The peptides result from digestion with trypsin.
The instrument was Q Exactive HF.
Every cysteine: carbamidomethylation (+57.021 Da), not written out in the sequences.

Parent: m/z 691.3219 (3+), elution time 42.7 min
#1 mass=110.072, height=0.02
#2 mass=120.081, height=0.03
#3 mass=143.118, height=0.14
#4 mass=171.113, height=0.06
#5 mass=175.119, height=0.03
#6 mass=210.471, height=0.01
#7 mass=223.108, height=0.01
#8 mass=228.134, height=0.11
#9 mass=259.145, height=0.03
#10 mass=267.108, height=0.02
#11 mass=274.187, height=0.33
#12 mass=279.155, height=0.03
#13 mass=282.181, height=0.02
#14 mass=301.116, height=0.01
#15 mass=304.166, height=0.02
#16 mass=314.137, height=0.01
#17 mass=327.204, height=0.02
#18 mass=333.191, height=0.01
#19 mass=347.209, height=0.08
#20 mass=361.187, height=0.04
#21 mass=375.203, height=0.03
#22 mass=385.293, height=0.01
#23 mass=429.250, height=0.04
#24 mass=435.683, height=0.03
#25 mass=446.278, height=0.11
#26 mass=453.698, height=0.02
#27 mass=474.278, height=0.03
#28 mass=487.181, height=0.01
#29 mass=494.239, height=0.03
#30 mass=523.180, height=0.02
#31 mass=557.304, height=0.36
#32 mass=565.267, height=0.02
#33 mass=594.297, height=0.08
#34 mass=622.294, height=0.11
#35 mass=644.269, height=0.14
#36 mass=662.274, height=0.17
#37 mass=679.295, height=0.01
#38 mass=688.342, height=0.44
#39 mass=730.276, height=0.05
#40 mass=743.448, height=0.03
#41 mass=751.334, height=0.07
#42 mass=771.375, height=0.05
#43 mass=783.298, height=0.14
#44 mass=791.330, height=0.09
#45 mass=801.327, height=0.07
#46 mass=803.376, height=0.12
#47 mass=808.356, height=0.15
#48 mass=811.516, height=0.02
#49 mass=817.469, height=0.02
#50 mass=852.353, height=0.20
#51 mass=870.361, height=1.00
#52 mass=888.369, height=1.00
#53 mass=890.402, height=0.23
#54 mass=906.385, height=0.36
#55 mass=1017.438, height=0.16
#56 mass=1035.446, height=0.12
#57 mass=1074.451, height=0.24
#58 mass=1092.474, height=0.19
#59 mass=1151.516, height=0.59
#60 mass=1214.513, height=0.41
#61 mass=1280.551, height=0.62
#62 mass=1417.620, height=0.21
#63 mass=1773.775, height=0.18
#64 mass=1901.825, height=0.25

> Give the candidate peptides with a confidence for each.
GLGAGDLAHEGGFSDMPADVR
ID confidence: 0.99
Alternative assignments: nothing close

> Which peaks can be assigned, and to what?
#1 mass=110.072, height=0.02 immonium H
#2 mass=120.081, height=0.03 immonium F
#3 mass=143.118, height=0.14 a2
#4 mass=171.113, height=0.06 b2
#5 mass=175.119, height=0.03 y1
#6 mass=210.471, height=0.01 none
#7 mass=223.108, height=0.01 none
#8 mass=228.134, height=0.11 b3
#9 mass=259.145, height=0.03 none
#10 mass=267.108, height=0.02 internal HE
#11 mass=274.187, height=0.33 y2
#12 mass=279.155, height=0.03 y5^2
#13 mass=282.181, height=0.02 none
#14 mass=301.116, height=0.01 internal GAGD
#15 mass=304.166, height=0.02 none
#16 mass=314.137, height=0.01 none
#17 mass=327.204, height=0.02 none
#18 mass=333.191, height=0.01 none
#19 mass=347.209, height=0.08 none
#20 mass=361.187, height=0.04 none
#21 mass=375.203, height=0.03 none
#22 mass=385.293, height=0.01 none
#23 mass=429.250, height=0.04 none
#24 mass=435.683, height=0.03 none
#25 mass=446.278, height=0.11 none
#26 mass=453.698, height=0.02 none
#27 mass=474.278, height=0.03 none
#28 mass=487.181, height=0.01 none
#29 mass=494.239, height=0.03 none
#30 mass=523.180, height=0.02 none
#31 mass=557.304, height=0.36 y5
#32 mass=565.267, height=0.02 none
#33 mass=594.297, height=0.08 none
#34 mass=622.294, height=0.11 none
#35 mass=644.269, height=0.14 none
#36 mass=662.274, height=0.17 none
#37 mass=679.295, height=0.01 none
#38 mass=688.342, height=0.44 y6
#39 mass=730.276, height=0.05 none
#40 mass=743.448, height=0.03 none
#41 mass=751.334, height=0.07 none
#42 mass=771.375, height=0.05 none
#43 mass=783.298, height=0.14 none
#44 mass=791.330, height=0.09 none
#45 mass=801.327, height=0.07 none
#46 mass=803.376, height=0.12 y7
#47 mass=808.356, height=0.15 none
#48 mass=811.516, height=0.02 none
#49 mass=817.469, height=0.02 none
#50 mass=852.353, height=0.20 none
#51 mass=870.361, height=1.00 none
#52 mass=888.369, height=1.00 none
#53 mass=890.402, height=0.23 y8
#54 mass=906.385, height=0.36 none
#55 mass=1017.438, height=0.16 none
#56 mass=1035.446, height=0.12 none
#57 mass=1074.451, height=0.24 none
#58 mass=1092.474, height=0.19 none
#59 mass=1151.516, height=0.59 y11
#60 mass=1214.513, height=0.41 none
#61 mass=1280.551, height=0.62 y12
#62 mass=1417.620, height=0.21 y13
#63 mass=1773.775, height=0.18 y17
#64 mass=1901.825, height=0.25 y19

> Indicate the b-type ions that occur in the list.
b2 and b3.

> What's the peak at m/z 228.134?
The signal at m/z 228.134 is annotated b3: the first 3 residues (GLG), charge 1+.

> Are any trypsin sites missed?
No missed sites.

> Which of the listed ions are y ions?
y1, y2, y5, y6, y7, y8, y11, y12, y13, y17 and y19.